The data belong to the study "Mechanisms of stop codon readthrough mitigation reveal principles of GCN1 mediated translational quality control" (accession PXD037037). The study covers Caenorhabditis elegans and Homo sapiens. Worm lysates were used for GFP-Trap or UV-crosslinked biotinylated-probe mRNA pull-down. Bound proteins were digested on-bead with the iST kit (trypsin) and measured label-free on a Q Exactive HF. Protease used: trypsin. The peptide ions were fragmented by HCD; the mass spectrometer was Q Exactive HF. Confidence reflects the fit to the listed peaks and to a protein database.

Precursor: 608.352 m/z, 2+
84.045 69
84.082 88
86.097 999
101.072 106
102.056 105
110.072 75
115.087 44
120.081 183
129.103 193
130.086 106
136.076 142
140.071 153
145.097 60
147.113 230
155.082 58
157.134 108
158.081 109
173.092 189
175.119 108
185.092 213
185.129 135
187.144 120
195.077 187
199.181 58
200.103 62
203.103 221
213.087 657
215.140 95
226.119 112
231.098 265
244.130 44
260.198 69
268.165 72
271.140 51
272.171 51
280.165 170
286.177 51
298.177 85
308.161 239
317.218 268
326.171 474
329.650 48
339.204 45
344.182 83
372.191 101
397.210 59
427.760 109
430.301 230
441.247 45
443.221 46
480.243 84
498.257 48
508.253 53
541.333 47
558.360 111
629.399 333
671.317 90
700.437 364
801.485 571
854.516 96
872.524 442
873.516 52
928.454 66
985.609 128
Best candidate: ETLATAAQLGLK
Confidence in the match: 99%
Modifications: none; Theoretical neutral mass: 1214.6871 Da; Intensity explained: 76%; Bond coverage: 10 of 11; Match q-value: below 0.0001; Precursor neutral mass: 1214.689 Da
Fragment assignments: 147.113 y1, 260.198 y2, 317.218 y3, 430.301 y4, 558.360 y5, 629.399 y6, 700.437 y7, 801.485 y8, 872.524 y9, 985.609 y10, 231.098 b2, 344.182 b3, 129.103 y1-H2O, 130.086 y1-NH3, 541.333 y5-NH3, 854.516 y9-H2O, 427.760 y9-H2O^2, 213.087 b2-H2O, 326.171 b3-H2O, 397.210 b4-H2O, 498.257 b5-H2O, 102.056 a1, 203.103 a2, 145.097 internal-AT-CO, 155.082 internal-AT-H2O, 157.134 internal-LA-CO, 173.092 internal-AT, 185.129 internal-LA, 187.144 internal-TL-CO, 200.103 internal-AQ, 215.140 internal-TL, 226.119 internal-ATA-H2O, 244.130 internal-ATA, 268.165 internal-TLA-H2O, 271.140 internal-AAQ, 286.177 internal-TLA, 84.045 immonium E-H2O, 84.082 immonium K-NH3, 86.097 immonium L/I, 101.072 immonium Q